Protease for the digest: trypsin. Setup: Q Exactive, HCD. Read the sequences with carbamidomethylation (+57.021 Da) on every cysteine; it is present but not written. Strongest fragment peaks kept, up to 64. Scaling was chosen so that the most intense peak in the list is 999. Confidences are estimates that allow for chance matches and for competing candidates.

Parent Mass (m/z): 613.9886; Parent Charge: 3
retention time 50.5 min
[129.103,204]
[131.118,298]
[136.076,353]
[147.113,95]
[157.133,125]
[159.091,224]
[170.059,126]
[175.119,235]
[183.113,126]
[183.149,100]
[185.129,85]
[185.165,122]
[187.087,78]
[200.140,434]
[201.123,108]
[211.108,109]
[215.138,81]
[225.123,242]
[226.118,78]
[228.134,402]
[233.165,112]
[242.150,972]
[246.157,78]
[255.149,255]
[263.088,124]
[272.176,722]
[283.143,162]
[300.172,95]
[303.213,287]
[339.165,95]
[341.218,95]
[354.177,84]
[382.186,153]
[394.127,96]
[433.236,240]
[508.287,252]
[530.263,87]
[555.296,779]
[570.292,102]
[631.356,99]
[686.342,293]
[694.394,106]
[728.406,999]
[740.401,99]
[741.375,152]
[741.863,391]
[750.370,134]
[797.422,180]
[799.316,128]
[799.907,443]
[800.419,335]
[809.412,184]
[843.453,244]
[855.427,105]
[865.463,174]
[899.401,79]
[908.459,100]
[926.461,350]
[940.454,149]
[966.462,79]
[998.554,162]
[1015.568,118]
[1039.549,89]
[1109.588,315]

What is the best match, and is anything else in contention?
{"IQVQFDPFHPNAVTAR": 0.99}

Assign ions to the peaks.
y1 = 175.119 | VT-H2O internal = 183.113 | QV-CO internal = 200.140 | VT internal = 201.123 | b2-NH3 = 225.123 | QV internal = 228.134 | b2 = 242.150 | y2 = 246.157 | b3 = 341.218 | PFH internal = 382.186 | y8 2+ = 433.236 | y10 2+ = 555.296 | y6 = 631.356 | y12 2+ = 686.342 | y7 = 728.406 | y13-H2O 2+ = 741.375 | y13-NH3 2+ = 741.863 | y13 2+ = 750.370 | y14 2+ = 799.907 | y15-NH3 2+ = 855.427 | y8 = 865.463 | y10 = 1109.588
Another precursor seems to contribute: WIEGPLGYYK/2 at m/z 613.32, with y1 = 147.113 | b2 = 300.172 | y4 = 530.263 | y6 = 740.401 | y7 = 797.422 | y8 = 926.461 | y9 = 1039.549